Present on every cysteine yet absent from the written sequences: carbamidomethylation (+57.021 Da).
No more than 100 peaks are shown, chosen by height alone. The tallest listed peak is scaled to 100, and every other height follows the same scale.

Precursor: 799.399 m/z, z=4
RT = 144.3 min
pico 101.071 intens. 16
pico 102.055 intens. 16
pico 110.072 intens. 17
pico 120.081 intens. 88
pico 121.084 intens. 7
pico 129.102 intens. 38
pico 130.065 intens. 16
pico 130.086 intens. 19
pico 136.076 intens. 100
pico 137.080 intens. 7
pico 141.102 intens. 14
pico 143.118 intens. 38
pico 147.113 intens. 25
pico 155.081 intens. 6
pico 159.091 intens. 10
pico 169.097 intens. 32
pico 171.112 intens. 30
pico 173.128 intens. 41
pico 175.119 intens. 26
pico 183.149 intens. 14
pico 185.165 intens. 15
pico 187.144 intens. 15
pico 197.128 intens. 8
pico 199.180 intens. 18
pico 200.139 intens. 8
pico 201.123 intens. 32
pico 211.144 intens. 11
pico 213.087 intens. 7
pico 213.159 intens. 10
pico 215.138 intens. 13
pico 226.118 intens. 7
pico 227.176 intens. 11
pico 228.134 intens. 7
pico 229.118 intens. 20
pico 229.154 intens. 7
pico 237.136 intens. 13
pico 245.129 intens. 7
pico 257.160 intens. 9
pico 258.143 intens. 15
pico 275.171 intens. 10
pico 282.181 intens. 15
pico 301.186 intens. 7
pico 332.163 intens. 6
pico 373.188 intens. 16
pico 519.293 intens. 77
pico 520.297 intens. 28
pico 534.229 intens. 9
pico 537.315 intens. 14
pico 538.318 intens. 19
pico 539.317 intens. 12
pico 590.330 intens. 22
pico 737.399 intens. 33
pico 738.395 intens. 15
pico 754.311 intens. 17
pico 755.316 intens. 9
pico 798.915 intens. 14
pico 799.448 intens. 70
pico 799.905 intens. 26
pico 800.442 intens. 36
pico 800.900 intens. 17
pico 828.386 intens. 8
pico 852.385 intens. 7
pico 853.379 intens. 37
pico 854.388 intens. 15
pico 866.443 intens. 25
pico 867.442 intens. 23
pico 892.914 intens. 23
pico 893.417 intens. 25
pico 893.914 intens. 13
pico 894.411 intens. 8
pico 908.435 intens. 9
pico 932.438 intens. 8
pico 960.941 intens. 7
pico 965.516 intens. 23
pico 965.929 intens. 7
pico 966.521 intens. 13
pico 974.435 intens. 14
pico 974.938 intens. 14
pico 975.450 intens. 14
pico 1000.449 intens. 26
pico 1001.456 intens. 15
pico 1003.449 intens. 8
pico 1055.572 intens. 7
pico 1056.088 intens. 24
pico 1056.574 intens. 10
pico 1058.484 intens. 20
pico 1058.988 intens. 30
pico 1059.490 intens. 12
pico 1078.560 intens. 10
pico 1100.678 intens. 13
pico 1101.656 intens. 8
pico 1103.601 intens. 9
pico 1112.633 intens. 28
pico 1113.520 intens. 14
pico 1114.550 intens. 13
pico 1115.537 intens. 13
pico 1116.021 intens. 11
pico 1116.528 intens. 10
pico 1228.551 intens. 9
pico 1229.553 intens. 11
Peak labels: 101.071 imm(Q), 102.055 imm(E), 120.081 imm(F), 121.084 imm(F) isotope, 129.102 y1-H2O, 130.086 y1-NH3, 136.076 imm(Y), 137.080 imm(Y) isotope, 141.102 internal PA-CO, 147.113 y1, 169.097 internal PA, 185.165 internal IV-CO, 201.123 internal LD-CO, 213.159 internal IV, 229.118 internal LD, 245.129 internal PF, 257.160 y2-H2O, 258.143 y2-NH3, 275.171 y2, 282.181 internal PAI, 373.188 internal PFQ, 519.293 y4, 520.297 y4 isotope, 534.229 b4, 590.330 y5, 737.399 y6, 754.311 b6, 755.316 b6 isotope, 828.386 b14++, 853.379 b7, 854.388 b7 isotope, 866.443 y7, 867.442 y7 isotope, 892.914 b15++, 893.417 b15++ isotope, 893.914 b15++ 2nd isotope, 894.411 b15++ 3rd isotope, 965.516 y8, 965.929 b16-NH3++, 966.521 y8 isotope, 974.435 b16++, 974.938 b16++ isotope, 1000.449 b8, 1001.456 b8 isotope, 1058.484 b18++, 1058.988 b18++ isotope, 1059.490 b18++ 2nd isotope, 1113.520 b9, 1228.551 b10, 1229.553 b10 isotope
Top candidate: DRFDGYVFLDNKGQEYPAIVEFAPFQK picked at isotope +1, 90%
Molecular formula: C150H213N35O43
Monoisotopic mass: 3192.5557 Da
Bond coverage: 17 of 26
Protein: Regulator of nonsense transcripts 3B (UPF3B, Q9BZI7)
Taxon: Homo sapiens

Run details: Species sampled: Homo sapiens. Experimental condition: strain: primary erythroid progenitor (CFU-E) cells; material: whole cell lysate; clinical group: healthy donor; treatment: unstimulated, growth factor deprived; method: label-free LC-MS/MS, Q Exactive. The proteins underwent trypsin digestion. The spectra were recorded with HCD fragmentation.